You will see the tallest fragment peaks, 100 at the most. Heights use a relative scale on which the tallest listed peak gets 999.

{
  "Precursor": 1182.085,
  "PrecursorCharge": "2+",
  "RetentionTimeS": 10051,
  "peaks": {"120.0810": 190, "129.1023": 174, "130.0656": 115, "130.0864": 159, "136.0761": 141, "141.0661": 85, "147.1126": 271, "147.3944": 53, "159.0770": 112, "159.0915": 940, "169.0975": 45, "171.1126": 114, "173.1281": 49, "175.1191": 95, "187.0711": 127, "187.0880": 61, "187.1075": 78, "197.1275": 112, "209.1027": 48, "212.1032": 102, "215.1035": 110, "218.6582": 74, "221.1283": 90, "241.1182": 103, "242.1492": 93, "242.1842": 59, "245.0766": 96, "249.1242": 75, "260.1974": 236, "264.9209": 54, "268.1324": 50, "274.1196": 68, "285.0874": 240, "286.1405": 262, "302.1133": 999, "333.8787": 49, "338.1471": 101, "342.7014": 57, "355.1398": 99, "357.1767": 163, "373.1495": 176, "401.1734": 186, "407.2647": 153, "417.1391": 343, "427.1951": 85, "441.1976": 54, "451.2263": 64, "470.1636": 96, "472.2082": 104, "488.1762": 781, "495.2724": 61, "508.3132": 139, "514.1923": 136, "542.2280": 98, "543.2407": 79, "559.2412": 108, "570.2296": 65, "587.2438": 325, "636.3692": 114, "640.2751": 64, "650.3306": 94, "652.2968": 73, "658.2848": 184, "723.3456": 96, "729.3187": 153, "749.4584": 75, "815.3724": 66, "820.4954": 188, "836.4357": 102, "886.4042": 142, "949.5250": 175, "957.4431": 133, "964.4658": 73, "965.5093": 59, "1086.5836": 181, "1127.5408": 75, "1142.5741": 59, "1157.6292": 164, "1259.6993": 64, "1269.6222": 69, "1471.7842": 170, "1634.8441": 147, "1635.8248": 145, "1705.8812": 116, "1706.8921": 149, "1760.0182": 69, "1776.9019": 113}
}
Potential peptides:
1) ADWDVAAYTNVAHEALQTFLK: confident
PTMs: none
Matched intensity: 70%
Measured neutral mass: 2362.155 Da
Fragment ions:
- 302.1133: internal DW
- 159.0915: immonium W
- 488.1762: b4
- 417.1391: internal DWD
- 587.2438: b5
- 147.1126: y1
- 286.1405: internal DVA
- 260.1974: y2
- 120.0810: immonium F
- 820.4954: y7
- 658.2848: b6
- 1086.5836: y9
- 373.1495: b3
- 949.5250: y8
- 129.1023: y1-H2O
- 1471.7842: y13
- 1157.6292: y10
- 357.1767: internal DVAA
- 130.0864: y1-NH3
- 729.3187: b7
- 407.2647: y3
- 1706.8921: y15 13C
- 1634.8441: y14
- 136.0761: immonium Y
- 508.3132: y4
- 187.0711: b2
- 1705.8812: y15
- 171.1126: internal VA
- 636.3692: y5
- 1776.9019: y16
- 159.0770: a2
- 215.1035: internal DV
- 338.1471: internal AHE
- 355.1398: b3-H2O
- 470.1636: b4-H2O
- 242.1492: internal LQ
- 221.1283: internal TF-CO
- 187.1075: internal DV-CO
- 249.1242: internal TF
- 749.4584: y6
- 274.1196: internal DW-CO
- 640.2751: b6-H2O
- 451.2263: internal HEAL
- 242.1842: y2-H2O
- 209.1027: internal AH

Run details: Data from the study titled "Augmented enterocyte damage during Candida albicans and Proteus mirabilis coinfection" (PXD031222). The study covers Candida albicans and Proteus mirabilis HI4320. Sample conditions: strain: HI4320; medium: KBM cell culture medium; treatment: none (unconditioned medium); time: 5 h. Enzymatic digestion was performed using trypsin. Tandem mass spectra were obtained on Q Exactive HF.